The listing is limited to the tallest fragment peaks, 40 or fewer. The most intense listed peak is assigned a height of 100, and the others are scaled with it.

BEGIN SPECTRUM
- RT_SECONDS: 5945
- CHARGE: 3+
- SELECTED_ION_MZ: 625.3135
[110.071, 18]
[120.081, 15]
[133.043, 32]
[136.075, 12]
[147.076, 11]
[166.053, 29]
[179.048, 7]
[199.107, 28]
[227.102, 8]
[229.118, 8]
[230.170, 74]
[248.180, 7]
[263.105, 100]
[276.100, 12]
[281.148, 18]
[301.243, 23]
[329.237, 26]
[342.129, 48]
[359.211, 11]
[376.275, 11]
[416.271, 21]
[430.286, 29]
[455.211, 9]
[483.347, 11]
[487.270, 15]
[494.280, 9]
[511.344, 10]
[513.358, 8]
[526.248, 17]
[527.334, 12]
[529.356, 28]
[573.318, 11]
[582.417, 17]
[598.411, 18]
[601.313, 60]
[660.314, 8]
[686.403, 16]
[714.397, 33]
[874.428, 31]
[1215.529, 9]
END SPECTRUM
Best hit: [TMT6plex]-EQNIC[Carbamidomethyl]PEDLAVIPM[Oxidation]
Confidence: 98%
Chemical formula: C77[13C]4H133N18[15N]O27S2 | Theoretical neutral mass: 1872.9164 Da | Precursor mass error: +1.2 ppm | Share of listed intensity explained: 59% | Backbone bonds with an ion: 7 of 13 | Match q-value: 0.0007 | Species: Equus caballus | Cleavage: one end was not made by the enzyme | Order taken from the database: P6-I12
Fragment assignments: 133.043 immonium C(cam), 166.053 y1, 199.107 y2-CH4SO, 230.170 intact tag, 263.105 y2, 342.129 internal PED, 359.211 b1, 455.211 internal PEDL, 487.270 b2, 526.248 internal PEDLA, 573.318 a3, 601.313 b3, 686.403 a4, 714.397 b4, 874.428 b5

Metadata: Taxon: Equus caballus. The study asks how the salivary proteome of horses changes with acute abdominal disease, to find possible biomarkers. Saliva from diseased horses and healthy horses was labelled with TMT 6-plex and run in multiplexed sets, each containing a pooled internal standard. Protein cleavage by trypsin. Acquired on Q Exactive Plus.